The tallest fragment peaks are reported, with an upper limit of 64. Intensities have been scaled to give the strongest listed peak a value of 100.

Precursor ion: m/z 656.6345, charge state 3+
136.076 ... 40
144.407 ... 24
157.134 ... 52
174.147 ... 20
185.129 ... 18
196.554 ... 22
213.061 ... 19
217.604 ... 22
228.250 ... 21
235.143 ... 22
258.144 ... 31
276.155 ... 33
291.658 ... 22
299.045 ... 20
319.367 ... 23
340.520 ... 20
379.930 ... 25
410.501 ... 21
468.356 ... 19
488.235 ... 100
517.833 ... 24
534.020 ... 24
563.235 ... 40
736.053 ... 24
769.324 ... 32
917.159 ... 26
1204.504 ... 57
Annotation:
276.155,y_2 +EK
488.235,y_4 +PD
1204.504,y_10
185.129,b_2 +LA
258.144,y_2-18
157.134,a_2
Best hit: LAQQWHPDNFQDPDEK (prob. 0.90)
PTMs: none; Calculated monoisotopic mass: 1966.8810 Da; Mass error: +0.4 ppm; Share of listed intensity explained: 36%; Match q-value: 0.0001; Protein match: DnaJ homolog subfamily C member 3 (dnajc3a, A0A671UV41); Protein positions: 421-436; Organism: Sparus aurata; Residues whose order the peaks leave open: L1-A2, Q3-H6, P7-D12, P13-D14, E15-K16

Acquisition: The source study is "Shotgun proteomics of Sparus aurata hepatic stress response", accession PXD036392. The specimen is from Sparus aurata. The sample: material: liver; trial: overcrowding; time: 54 days. Digestion enzyme: trypsin. The measurements were made on Q Exactive.